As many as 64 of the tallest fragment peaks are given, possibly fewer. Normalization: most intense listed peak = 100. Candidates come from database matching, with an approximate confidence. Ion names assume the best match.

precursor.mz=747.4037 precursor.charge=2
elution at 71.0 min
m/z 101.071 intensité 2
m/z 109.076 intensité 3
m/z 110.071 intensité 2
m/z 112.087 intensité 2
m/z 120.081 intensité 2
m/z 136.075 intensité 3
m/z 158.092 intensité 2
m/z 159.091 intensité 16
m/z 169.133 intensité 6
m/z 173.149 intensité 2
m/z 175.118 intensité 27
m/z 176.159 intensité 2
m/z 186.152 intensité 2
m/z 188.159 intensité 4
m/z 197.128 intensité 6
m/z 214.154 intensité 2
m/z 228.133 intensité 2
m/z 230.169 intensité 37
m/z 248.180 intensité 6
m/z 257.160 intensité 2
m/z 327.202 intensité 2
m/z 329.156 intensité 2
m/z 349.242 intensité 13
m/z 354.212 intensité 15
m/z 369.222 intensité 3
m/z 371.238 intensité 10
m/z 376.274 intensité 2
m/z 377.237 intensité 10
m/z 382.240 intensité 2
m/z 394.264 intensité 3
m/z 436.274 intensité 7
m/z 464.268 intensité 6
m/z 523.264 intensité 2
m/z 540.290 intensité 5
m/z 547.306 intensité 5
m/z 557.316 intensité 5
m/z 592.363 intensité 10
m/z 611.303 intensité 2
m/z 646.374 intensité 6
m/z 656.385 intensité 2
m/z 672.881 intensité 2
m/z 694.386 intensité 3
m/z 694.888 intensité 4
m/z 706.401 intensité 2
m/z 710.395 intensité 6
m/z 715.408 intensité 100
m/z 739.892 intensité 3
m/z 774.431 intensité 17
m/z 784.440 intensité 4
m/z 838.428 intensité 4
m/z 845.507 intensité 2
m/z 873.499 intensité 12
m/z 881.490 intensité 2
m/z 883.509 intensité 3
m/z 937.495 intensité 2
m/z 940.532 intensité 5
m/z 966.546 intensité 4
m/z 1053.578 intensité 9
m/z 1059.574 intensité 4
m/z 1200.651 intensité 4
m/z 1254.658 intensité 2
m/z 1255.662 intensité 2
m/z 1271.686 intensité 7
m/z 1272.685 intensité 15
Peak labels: y1 = 175.118, y3 = 371.238, y4 = 557.316, y5 = 656.385, y6 = 784.440, y7 = 883.509, b1 = 377.237, b2 = 464.268, b3 = 611.303, b5 = 838.428, b6 = 937.495, y1-17 = 158.092, y2-17 = 257.160, y3-17 = 354.212, y4-17 = 540.290, y8-64 = 966.546, y9-64 = 1053.578, b3-64 = 547.306, b4-64 = 646.374, b5-64 = 774.431, b6-64 = 873.499, b7-64 = 1059.574, a1 = 349.242, a2 = 436.274, p-64(2+) = 715.408, internal VQV = 327.202, Q immonium = 101.071, R-17 immonium = 112.087, F immonium = 120.081, W immonium = 159.091, whole tag = 230.169
Top candidate: [+229.1629]-FSM[+15.9949]VQVWPVR (high)
PTMs: a TMT 6/10/11-plex tag on the N-terminus and oxidation on M3; Elemental formula: C67[13C]4H109N16[15N]O16S; Calculated mass: 1492.8063 Da; Precursor error: -9.0 ppm; Explained intensity: 73%; Backbone bonds with an ion: 8 of 9; Neutral mass: 1492.793 Da; Residues whose order the peaks leave open: P8-V9

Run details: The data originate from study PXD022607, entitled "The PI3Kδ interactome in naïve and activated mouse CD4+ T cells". Material from Mus musculus was analysed. Peptides were generated by digestion with trypsin. How were the spectra acquired? On Q Exactive Plus, using HCD.